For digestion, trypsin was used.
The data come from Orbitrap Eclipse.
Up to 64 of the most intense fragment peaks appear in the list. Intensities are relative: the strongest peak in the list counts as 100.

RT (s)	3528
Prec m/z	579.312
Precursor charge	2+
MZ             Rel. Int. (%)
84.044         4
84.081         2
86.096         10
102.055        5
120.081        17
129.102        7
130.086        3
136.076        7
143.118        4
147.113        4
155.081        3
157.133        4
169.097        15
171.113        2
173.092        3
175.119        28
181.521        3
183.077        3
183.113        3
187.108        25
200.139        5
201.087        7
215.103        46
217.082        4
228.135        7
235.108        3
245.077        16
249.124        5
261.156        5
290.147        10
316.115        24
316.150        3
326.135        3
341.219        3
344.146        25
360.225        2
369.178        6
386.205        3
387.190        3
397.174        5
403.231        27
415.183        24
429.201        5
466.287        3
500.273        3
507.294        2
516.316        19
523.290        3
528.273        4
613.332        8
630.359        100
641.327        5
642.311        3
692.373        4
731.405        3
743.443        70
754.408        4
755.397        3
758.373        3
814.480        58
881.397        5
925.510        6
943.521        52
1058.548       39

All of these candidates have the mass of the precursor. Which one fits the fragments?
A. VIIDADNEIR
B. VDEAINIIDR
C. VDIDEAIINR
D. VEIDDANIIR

B: VDEAINIIDR.

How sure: secure, 99%
Peaks accounted for:
630.359 → y5
743.443 → y6
814.480 → y7
943.521 → y8
215.103 → b2
1058.548 → y9
175.119 → y1
403.231 → y3
344.146 → b3
187.108 → a2
415.183 → b4
316.115 → internal DEA
516.316 → y4
245.077 → internal DE
290.147 → y2
86.096 → imm L/I
613.332 → y5-NH3
201.087 → internal EA
228.135 → internal IN
925.510 → y8-H2O
397.174 → b4-H2O
429.201 → internal DEAI
102.055 → imm E
200.139 → internal IN-CO
217.082 → internal DE-CO
84.044 → imm E-H2O
528.273 → b5
173.092 → internal EA-CO
386.205 → y3-NH3
642.311 → b6
500.273 → a5
316.150 → a3
341.219 → internal INI
755.397 → b7
387.190 → a4
183.077 → internal EA-H2O
326.135 → b3-H2O